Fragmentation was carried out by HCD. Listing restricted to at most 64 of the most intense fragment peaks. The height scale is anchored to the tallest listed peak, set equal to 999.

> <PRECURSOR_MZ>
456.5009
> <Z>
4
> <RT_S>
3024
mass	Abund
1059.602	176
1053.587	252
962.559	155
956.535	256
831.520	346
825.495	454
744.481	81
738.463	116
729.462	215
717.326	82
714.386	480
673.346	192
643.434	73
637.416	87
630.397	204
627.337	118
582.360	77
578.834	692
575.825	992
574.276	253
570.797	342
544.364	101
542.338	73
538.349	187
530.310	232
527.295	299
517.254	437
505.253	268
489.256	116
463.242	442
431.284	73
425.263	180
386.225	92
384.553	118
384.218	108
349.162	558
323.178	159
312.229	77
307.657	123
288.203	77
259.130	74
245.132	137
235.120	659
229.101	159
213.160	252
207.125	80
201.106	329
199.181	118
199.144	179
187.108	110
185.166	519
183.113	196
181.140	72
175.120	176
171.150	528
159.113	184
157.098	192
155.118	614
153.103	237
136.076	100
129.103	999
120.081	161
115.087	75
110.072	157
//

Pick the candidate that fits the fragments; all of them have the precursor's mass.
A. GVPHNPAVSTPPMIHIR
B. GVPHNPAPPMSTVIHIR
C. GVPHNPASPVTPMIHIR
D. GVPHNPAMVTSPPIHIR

B, namely GVPHNPAPPMSTVIHIR. A count of matched b and y ions gives 9 for A, 15 for B, 9 for C and 9 for D.

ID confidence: 0.99
Fragment ions: 175.120 y1, 288.203 y2, 425.263 y3, 538.349 y4, 637.416 y5, 738.463 y6, 825.495 y7, 956.535 y8, 1053.587 y9, 527.295 y9 2+, 575.825 y10 2+, 384.218 y10 3+, 157.098 b2, 505.253 b5, 673.346 b7, 129.103 a2, 349.162 int. PHN, 517.254 int. PHNPA, 110.072 immonium H, 384.553 y10 3+ iso1